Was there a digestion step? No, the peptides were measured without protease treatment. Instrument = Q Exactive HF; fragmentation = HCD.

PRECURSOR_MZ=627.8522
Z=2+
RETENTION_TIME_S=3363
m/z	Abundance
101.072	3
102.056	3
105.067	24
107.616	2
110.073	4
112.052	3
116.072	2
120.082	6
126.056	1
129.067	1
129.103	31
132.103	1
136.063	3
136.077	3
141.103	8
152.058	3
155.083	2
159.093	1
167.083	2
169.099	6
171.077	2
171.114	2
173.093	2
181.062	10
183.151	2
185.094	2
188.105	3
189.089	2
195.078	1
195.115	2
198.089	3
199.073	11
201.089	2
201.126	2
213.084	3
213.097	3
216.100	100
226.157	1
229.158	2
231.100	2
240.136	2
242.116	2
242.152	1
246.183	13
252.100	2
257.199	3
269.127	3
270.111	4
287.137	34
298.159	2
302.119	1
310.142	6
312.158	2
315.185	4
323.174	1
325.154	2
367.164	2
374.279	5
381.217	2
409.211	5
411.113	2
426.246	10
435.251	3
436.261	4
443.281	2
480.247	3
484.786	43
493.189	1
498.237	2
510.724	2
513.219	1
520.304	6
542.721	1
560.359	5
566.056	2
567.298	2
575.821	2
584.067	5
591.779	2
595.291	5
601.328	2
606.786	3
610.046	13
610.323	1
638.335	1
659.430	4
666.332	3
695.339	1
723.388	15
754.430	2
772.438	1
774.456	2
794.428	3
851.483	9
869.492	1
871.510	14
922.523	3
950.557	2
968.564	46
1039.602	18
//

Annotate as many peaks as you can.
101.072 is Q immonium | 141.103 is AP-CO internal | 159.093 is W immonium | 169.099 is AP internal | 188.105 is a2 | 195.115 is PP internal | 198.089 is b2-H2O | 199.073 is b2-NH3 | 216.100 is b2 | 229.158 is y2-NH3 | 246.183 is y2 | 257.199 is KK internal | 269.127 is b3-H2O | 270.111 is b3-NH3 | 287.137 is b3 | 310.142 is PPD internal | 312.158 is PDV internal | 315.185 is WK internal | 367.164 is b4-NH3 | 374.279 is y3 | 409.211 is PPDV internal | 436.261 is y7(2+) | 443.281 is WKK internal | 484.786 is y8(2+) | 498.237 is PDVW internal | 520.304 is y9(2+) | 560.359 is y4 | 575.821 is y10-NH3(2+) | 595.291 is PPDVW internal | 659.430 is y5 | 695.339 is b7 | 723.388 is PPDVWK internal | 754.430 is PDVWKK internal | 774.456 is y6 | 871.510 is y7 | 950.557 is y8-H2O | 968.564 is y8 | 1039.602 is y9

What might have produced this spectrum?
SQAPPDVWKKV, probability 99%